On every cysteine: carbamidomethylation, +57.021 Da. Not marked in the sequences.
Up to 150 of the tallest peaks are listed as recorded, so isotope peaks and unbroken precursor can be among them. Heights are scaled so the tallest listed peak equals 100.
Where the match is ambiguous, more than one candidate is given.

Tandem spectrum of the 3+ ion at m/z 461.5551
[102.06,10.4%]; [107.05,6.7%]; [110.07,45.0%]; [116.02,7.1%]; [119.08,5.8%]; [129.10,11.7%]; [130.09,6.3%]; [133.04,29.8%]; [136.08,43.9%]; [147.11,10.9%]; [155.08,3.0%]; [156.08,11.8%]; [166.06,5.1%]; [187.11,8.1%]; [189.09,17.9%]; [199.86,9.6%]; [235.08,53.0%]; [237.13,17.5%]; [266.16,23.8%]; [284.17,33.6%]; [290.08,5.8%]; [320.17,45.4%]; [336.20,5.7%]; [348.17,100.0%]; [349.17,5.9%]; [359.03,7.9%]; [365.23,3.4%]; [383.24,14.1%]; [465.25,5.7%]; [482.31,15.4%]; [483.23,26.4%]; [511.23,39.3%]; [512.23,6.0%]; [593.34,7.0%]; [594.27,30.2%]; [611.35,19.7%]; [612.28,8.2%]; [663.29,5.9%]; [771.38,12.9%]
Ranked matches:
* HN[Ammonia-loss]LYTCEVVHK	75%
* another sequence or form	25%
Neutral mass: 1381.643 Da
Assignments:
ion	m/z
immonium E	102.06
immonium H	110.07
y1-H2O	129.10
y1-NH3	130.09
immonium C(cam)	133.04
immonium Y	136.08
y1	147.11
b2	235.08
int(VH)	237.13
y2-H2O	266.16
y2	284.17
int(CE)	290.08
a3	320.17
int(VVH)	336.20
b3	348.17
b3 isotope	349.17
y3-H2O	365.23
y3	383.24
int(EVVH)	465.25
y4	482.31
a4	483.23
b4	511.23
b4 isotope	512.23
y5-H2O	593.34
b5-H2O	594.27
y5	611.35
b5	612.28
y6	771.38

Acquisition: Sampled organism(s): Rattus norvegicus. Conditions of this sample: method: nanoLC-MS/MS, data-dependent acquisition, label-free. The proteins had been digested by trypsin.